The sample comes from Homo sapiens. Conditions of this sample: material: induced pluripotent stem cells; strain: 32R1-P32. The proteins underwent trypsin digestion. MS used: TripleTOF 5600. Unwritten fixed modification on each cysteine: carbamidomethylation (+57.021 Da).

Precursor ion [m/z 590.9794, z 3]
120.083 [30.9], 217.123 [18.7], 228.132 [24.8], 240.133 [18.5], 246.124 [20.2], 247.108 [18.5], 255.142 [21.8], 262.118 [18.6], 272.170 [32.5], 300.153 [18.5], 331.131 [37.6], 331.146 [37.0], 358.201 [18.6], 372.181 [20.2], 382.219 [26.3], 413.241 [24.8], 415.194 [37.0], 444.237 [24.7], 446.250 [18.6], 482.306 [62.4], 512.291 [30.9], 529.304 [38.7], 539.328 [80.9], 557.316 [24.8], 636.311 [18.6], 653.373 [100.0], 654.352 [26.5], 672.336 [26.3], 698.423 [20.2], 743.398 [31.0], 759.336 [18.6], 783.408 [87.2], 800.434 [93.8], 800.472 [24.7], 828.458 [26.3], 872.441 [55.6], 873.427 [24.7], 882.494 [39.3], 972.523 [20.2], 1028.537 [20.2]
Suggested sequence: LGCLIWEVFNGPLPR
How sure: secure
Modified residues: only the fixed ones | Mass error: -7.0 ppm | Matched intensity: 58% | Cleavages seen: 9 of 14 | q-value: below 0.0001 | Species: Homo sapiens | Stretches of unproven order: L1-C3, P12-L13, P14-R15
Fragment annotation: {"y2+": 272.170, "y4+": 482.306, "y5+": 539.328, "y6+": 653.373, "y7+": 800.434, "y9+": 1028.537, "b3+": 331.146, "b5+": 557.316, "b6+": 743.398, "b7+": 872.441, "y2-NH3+": 255.142, "y7-NH3+": 783.408, "y8-NH3+": 882.494, "int(FN)": 262.118, "int(WEV)": 415.194, "imm F": 120.083}